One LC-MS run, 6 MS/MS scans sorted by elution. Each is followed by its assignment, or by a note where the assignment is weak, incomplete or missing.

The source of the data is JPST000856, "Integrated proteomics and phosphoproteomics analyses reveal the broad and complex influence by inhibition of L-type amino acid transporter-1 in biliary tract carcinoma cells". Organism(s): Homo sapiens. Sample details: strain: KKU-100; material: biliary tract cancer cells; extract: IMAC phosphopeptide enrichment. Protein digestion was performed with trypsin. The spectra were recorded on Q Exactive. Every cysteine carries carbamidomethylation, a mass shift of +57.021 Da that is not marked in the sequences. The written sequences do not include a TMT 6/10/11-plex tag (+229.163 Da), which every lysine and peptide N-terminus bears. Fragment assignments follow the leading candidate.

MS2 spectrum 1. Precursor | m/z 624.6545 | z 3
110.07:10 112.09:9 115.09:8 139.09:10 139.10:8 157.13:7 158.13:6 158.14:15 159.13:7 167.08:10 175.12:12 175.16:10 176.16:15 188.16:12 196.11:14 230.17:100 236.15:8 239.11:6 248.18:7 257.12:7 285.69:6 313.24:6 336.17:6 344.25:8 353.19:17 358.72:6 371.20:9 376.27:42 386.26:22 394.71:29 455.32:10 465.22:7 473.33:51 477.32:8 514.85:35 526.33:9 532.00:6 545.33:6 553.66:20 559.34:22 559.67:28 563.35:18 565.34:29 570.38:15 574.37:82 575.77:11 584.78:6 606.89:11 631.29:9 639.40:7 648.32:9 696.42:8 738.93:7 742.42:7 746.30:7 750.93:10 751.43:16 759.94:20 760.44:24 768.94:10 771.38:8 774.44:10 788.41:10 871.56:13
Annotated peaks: y1 = 376.27 | y2 = 473.33 | y3 = 570.38 | y3²⁺ = 285.69 | b5 = 788.41 | b5²⁺ = 394.71 | y2-H2O = 455.32 | y4-H3PO4 = 639.40 | y5-H3PO4 = 696.42 | b3-H2O = 526.33 | b5-NH3 = 771.38 | imm R-NH3 = 112.09 | intact tag = 230.17
Candidate peptides:
#1 RASEDTTSGS(ph)PPK at M+1: weak, 50%

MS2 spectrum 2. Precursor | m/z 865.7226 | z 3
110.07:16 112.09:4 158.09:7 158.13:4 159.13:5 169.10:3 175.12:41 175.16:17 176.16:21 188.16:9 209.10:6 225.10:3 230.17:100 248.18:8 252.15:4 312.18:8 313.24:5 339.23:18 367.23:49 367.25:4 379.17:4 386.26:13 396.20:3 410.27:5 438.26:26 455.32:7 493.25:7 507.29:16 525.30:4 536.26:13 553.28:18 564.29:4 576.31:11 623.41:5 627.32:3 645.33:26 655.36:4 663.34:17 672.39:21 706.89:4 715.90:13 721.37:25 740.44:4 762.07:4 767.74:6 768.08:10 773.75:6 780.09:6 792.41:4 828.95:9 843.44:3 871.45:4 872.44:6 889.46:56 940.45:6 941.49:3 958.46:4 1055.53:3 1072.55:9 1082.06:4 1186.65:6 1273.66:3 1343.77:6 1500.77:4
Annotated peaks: y1 = 175.12 | y2 = 312.18 | y5 = 553.28 | y7 = 721.37 | y8 = 792.41 | y9 = 889.46 | y11 = 1343.77 | y11²⁺ = 672.39 | b1 = 367.23 | b2 = 438.26 | b3 = 525.30 | y1-NH3 = 158.09 | y5-NH3 = 536.26 | y9-H2O = 871.45 | y9-NH3 = 872.44 | b3-H2O = 507.29 | a1 = 339.23 | a2 = 410.27 | internal-PA = 169.10 | internal-SH = 225.10 | internal-PGSH = 379.17 | internal-PK = 455.32 | internal-PKPA = 623.41 | imm H = 110.07 | imm R-NH3 = 112.09 | intact tag = 230.17
Candidate peptides:
#1 HASS(ph)S(ph)PES(ph)PKPAPAPGSHR: moderate, 70%
#2 HAS(ph)S(ph)S(ph)PESPKPAPAPGSHR: very weak, 25%
Same sequence; the site is what is uncertain.
Protein: Serine/arginine repetitive matrix protein 2 (SRRM2, Q9UQ35)

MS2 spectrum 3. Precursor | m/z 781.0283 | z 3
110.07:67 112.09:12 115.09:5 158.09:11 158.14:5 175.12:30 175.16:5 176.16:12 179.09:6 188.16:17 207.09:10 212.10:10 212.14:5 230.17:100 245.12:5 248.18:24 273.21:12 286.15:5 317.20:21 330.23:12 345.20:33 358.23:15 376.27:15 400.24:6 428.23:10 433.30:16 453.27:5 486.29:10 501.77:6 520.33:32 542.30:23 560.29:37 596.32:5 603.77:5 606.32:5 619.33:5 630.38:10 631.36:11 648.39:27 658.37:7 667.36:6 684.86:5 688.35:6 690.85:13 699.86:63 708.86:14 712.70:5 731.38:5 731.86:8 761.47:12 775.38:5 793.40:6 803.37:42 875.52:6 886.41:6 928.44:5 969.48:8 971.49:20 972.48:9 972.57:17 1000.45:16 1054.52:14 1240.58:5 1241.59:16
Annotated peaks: y1 = 376.27 | y2 = 433.30 | y3 = 520.33 | y4 = 648.39 | y5 = 761.47 | y6 = 875.52 | y7 = 972.57 | b1 = 358.23 | b3 = 560.29 | b4 = 688.35 | b5 = 803.37 | y4-H2O = 630.38 | y4-NH3 = 631.36 | b2-NH3 = 428.23 | b6-CH4SO = 886.41 | b7-CH4SO = 1000.45 | a1 = 330.23 | a5 = 775.38 | imm H = 110.07 | intact tag = 230.17
Candidate peptides:
#1 QSDQDM(ox)NHS(ph)PNIQSGK at M+1: strong, 90%
#2 QSDQDM(ox)N(deam)HS(ph)PNIQSGK: very weak, 10%
A deamidated peptide is hard to tell from a heavier isotope of the unmodified one.
Chemical formula: C86[13C]8H153N26[15N]2O37PS | Protein: Centrosome-associated protein 350 (CEP350, Q5VT06)

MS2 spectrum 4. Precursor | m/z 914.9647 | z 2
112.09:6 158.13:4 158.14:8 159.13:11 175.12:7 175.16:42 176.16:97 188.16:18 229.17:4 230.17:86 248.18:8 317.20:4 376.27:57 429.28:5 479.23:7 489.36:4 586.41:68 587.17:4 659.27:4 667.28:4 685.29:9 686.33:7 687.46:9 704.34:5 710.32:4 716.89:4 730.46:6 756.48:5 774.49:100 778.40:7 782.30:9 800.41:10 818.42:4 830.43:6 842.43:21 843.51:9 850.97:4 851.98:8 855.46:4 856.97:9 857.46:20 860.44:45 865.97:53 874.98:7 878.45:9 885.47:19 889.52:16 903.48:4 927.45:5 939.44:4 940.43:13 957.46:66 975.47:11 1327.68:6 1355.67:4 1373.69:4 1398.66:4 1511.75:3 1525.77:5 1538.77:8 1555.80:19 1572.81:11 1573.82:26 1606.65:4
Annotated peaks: y1 = 376.27 | y2 = 489.36 | y3 = 586.41 | y4 = 687.46 | y10 = 1398.66 | b1 = 317.20 | b6 = 704.34 | b7 = 860.44 | b8 = 975.47 | y5-H3PO4 = 756.48 | b6-H2O = 686.33 | b7-H2O = 842.43 | b8-H2O = 957.46 | b8-H2O²⁺ = 479.23 | b12-H3PO4 = 1355.67 | prec-H3PO4²⁺ = 865.97 | imm R-NH3 = 112.09 | intact tag = 230.17
Candidate peptides:
#1 SGGSGERN(deam)S(ph)TPLK: strong, 90%
Chemical formula: C67[13C]8H128N19[15N]2O29P | Error: +0.8 ppm | Protein: DNA-binding protein RFX5 (RFX5, P48382)

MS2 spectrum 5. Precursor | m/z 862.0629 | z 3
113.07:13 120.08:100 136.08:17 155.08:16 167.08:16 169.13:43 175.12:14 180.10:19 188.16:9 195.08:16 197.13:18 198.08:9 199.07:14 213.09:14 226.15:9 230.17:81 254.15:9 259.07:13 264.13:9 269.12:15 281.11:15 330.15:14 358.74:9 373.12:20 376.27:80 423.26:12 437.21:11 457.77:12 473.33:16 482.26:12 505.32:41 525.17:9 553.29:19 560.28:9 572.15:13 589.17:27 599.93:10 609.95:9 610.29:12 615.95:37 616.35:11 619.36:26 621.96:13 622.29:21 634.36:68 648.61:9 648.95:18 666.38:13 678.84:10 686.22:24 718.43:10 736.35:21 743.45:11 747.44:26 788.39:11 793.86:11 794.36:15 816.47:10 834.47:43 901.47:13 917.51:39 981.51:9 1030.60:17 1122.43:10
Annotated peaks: y1 = 175.12 | y5 = 560.28 | y7 = 788.39 | y8 = 901.47 | y10²⁺ = 622.29 | b2 = 482.26 | b3 = 553.29 | b4 = 666.38 | imm Y = 136.08 | intact tag = 230.17
Candidate peptides:
#1 HDAIMDGASPDY(ph)VLVEAEANR at M+2: weak, 60%
#2 HDAIMDGAS(ph)PDYVLVEAEANR at M+2: very weak, 15%
Same sequence; the site is what is uncertain.

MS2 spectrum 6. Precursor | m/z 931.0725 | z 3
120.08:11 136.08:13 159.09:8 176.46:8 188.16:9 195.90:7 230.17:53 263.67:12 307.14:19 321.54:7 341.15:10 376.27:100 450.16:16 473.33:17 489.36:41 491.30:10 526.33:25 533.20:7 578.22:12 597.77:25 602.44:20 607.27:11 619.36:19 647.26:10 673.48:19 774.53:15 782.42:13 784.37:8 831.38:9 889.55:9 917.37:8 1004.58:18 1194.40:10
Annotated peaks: y1 = 376.27 | y2 = 489.36 | y3 = 602.44 | y4 = 673.48 | y5 = 774.53 | y6 = 889.55 | y7 = 1004.58 | b3-H3PO4 = 526.33 | b3-NH3 = 607.27 | b3-H3PO4²⁺ = 263.67 | imm W = 159.09 | intact tag = 230.17
Candidate peptides:
#1 RGT(ph)GQS(ph)DDS(ph)DIWDDTALIK: strong, 85%
Chemical formula: C103[13C]8H180N27[15N]2O48P3 | Error: -0.0 ppm | Protein: Survival motor neuron protein (SMN1, Q16637)